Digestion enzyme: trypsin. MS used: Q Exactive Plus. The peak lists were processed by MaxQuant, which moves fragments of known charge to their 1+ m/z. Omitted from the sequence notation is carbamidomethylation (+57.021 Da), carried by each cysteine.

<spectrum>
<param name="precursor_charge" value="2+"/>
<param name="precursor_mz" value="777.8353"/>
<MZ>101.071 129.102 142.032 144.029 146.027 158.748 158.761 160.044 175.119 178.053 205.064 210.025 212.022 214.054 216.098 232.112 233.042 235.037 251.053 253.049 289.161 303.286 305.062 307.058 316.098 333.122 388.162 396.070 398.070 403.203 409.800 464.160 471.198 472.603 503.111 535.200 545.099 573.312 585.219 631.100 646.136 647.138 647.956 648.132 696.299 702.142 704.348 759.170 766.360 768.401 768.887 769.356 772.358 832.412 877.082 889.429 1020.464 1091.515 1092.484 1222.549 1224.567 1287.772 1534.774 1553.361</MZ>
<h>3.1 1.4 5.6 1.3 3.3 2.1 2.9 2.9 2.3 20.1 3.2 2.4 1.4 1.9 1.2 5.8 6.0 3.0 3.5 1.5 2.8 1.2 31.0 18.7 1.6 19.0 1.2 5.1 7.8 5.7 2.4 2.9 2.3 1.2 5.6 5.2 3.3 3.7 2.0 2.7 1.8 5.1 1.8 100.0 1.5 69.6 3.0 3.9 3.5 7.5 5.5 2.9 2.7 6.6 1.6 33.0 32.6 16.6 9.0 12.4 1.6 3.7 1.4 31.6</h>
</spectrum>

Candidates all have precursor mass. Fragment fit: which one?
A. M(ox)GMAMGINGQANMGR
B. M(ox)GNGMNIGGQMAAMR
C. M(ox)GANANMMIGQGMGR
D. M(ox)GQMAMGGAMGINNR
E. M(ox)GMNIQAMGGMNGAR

D: M(ox)GQMAMGGAMGINNR.

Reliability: 99%
Labelled peaks: y9 at 889.429 | y10 at 1020.464 | b3 at 333.122 | y11 at 1091.515 | y12 at 1222.549 | y8 at 832.412 | y3 at 403.203 | b5 at 535.200 | y5 at 573.312 | b2 at 205.064 | imm(Q) at 101.071 | y6 at 704.348 | b4 at 464.160 | y2 at 289.161 | b5-CH4SO at 471.198 | y1 at 175.119 | b3-NH3 at 316.098 | internal GQMA at 388.162